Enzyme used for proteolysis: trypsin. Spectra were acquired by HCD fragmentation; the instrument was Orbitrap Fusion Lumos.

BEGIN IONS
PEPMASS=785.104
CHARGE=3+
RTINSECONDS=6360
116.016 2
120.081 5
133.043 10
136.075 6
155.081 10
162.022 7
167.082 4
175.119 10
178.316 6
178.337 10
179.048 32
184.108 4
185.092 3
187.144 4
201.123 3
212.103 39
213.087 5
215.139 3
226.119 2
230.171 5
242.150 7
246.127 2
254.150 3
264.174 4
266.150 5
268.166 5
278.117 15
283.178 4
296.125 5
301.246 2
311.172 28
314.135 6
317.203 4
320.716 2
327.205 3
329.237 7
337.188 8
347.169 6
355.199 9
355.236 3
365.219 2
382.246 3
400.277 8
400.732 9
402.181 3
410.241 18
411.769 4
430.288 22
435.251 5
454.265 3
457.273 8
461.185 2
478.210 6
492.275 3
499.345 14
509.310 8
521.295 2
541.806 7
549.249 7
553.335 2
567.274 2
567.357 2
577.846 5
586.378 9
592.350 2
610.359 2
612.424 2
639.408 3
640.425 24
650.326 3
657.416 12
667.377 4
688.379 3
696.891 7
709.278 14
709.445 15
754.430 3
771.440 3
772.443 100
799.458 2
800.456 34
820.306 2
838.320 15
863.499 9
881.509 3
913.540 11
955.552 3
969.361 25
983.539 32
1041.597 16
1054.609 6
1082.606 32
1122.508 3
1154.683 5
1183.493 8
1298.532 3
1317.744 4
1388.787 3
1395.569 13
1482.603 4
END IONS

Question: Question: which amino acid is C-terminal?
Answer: Cysteine, C.

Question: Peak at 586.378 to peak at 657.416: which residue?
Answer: The gap equals 71.038 and corresponds to alanine (A), which has a residue mass of 71.037.

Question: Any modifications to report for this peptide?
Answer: Yes. Modification entry: a TMT 6/10/11-plex tag on the N-terminus and carbamidomethylation on C21.

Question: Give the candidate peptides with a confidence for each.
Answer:
1. [TMT6plex]-VAVSADPNVPNVVVTGLTLVC[Carbamidomethyl] (prob. 99%)

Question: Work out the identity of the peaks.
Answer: 179.048 = y1 | 278.117 = y2 | 329.237 = b1 | 400.277 = b2 | 499.345 = b3 | 586.378 = b4 | 657.416 = b5 | 772.443 = b6 | 983.539 = b8 | 1082.606 = b9 | 639.408 = b5-H2O | 754.430 = b6-H2O | 301.246 = a1 | 1054.609 = a9 | 311.172 = internal PNV | 410.241 = internal VPNV | 509.310 = internal PNVVV | 610.359 = internal PNVVVT | 133.043 = imm C(cam) | 230.171 = whole tag